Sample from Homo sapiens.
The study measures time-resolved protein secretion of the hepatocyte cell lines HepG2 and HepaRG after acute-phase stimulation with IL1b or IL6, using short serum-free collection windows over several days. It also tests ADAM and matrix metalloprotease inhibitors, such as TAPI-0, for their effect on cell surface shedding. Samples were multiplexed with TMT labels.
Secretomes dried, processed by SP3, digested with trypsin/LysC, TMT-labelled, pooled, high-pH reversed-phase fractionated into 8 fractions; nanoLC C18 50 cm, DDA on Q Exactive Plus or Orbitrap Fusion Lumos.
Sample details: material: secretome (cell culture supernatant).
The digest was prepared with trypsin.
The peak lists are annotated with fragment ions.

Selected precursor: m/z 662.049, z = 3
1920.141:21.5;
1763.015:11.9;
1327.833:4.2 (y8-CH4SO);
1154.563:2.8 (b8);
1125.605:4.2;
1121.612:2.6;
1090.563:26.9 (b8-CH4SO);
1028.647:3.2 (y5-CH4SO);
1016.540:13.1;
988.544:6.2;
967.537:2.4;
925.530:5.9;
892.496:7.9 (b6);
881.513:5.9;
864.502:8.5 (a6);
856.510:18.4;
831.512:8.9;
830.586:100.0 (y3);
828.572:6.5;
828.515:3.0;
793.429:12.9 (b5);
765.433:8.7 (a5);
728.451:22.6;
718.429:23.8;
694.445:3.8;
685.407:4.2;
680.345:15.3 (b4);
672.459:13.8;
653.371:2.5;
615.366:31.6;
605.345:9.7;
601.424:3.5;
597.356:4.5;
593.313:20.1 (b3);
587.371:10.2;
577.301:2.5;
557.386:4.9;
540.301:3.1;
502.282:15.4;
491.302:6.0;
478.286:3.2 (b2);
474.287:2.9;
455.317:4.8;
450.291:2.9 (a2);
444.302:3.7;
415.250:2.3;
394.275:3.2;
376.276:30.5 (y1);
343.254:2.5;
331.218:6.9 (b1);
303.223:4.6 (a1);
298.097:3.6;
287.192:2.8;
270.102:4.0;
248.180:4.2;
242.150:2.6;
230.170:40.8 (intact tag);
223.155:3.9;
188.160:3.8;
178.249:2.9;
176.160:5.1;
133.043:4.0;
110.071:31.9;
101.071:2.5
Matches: {"[TMT6plex]-TFDSIVM[Oxidation]DPK[TMT6plex]K[TMT6plex]": "99%"}
Mods: a TMT 6/10/11-plex tag on the N-terminus, oxidation on M7, a TMT 6/10/11-plex tag on K10 and a TMT 6/10/11-plex tag on K11 | Theoretical neutral mass: 1983.1319 Da | Bonds covered: 8 of 10 | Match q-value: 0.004 | Protein: Protein disulfide-isomerase A4 (PDIA4, P13667) | Protein positions: 534-544 | Protein's organism: Homo sapiens | Observed mass: 1983.125 Da | Residues the ladder does not order: M7-D8, P9-K10